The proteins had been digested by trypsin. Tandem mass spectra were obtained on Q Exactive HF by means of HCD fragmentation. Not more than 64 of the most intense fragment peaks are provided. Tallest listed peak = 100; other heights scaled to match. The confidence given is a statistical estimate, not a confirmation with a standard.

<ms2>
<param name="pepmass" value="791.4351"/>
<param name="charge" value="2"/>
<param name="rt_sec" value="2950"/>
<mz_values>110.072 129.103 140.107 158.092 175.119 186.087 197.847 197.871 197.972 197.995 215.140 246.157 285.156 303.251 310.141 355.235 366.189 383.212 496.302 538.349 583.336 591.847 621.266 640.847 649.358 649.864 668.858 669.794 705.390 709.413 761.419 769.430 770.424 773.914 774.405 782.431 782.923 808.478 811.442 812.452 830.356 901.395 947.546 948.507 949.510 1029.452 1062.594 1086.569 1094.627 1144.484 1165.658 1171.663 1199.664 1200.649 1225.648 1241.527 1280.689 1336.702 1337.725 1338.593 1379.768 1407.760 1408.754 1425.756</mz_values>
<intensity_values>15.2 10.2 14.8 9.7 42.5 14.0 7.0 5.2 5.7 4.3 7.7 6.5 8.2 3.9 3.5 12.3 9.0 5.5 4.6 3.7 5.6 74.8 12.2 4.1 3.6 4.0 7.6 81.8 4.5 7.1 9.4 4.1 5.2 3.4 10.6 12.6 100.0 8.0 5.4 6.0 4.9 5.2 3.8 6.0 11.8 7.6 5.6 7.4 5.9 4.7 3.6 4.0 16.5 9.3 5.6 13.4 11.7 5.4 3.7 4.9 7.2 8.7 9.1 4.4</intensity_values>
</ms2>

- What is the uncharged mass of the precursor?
  The expression (m/z − 1.00728) × 2 evaluates to 1580.856 Da.

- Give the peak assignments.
  y1 = 175.119, y2 = 246.157, y3 = 383.212, y4 = 496.302, y6 = 709.413, y7 = 808.478, y10++ = 591.847, y11++ = 649.358, b2 = 186.087, b3 = 285.156, b10 = 1086.569, b11 = 1199.664, b12 = 1336.702, b12++ = 668.858, b13 = 1407.760, y3-NH3 = 366.189, y8-NH3 = 947.546, y9-NH3 = 1094.627, y10-NH3 = 1165.658, y10-NH3++ = 583.336, y11-NH3 = 1280.689, y11-NH3++ = 640.847, y12-NH3 = 1379.768, a2 = 158.092, a11 = 1171.663, prec-H2O++ = 782.431, prec-NH3++ = 782.923, imm H = 110.072, y11++ isotope = 649.864, b13 isotope = 1408.754

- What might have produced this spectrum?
  NAVDAFRVNVIHAR (99%)

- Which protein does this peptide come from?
  AP-2 complex subunit mu (AP2M1, Q96CW1), residues 27 to 40.

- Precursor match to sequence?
  Theory gives m/z 791.4341; the error is then +1.3 ppm.